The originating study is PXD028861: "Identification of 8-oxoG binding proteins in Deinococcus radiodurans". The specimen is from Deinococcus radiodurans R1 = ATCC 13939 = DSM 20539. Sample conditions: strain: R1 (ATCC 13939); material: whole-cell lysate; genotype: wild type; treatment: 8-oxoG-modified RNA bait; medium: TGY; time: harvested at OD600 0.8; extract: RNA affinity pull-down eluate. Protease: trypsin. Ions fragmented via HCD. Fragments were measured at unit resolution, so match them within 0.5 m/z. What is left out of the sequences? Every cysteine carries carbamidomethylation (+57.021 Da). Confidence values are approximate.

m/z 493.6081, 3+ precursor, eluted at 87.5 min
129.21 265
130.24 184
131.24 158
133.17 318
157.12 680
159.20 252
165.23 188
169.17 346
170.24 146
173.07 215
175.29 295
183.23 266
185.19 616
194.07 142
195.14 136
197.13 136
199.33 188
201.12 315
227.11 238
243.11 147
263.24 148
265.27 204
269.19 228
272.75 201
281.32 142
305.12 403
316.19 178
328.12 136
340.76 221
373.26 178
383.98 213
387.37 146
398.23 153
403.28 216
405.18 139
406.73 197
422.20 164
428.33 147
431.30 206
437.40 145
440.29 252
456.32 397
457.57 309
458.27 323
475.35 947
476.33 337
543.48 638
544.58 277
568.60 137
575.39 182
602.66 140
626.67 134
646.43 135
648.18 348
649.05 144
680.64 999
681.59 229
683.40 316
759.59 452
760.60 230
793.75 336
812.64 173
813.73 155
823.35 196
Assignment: LAEADWLHGVLVR [0.95]
Modifications: none | Share of listed intensity explained: 34% | Bonds covered: 7 of 12 | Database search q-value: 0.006 | From protein: Endopeptidase IV-related protein (DR_2096, Q9RSM8) | Protein positions: 80-92 | Species: Deinococcus radiodurans | Neutral mass: 1477.802 Da | Residues whose order the peaks leave open: E3-W6, G9-V10, L11-V12
Peak identities: 157.12 is a2 or y1-H2O | 159.20 is Imm-W | 175.29 is y1 | 185.19 is b2 | 340.76 is y6^2 | 387.37 is y3 | 456.32 is y12^3 | 543.48 is y5 | 544.58 is y5 13C | 648.18 is y11^2 | 680.64 is y6 | 681.59 is y6 13C | 683.40 is y12^2 | 793.75 is y7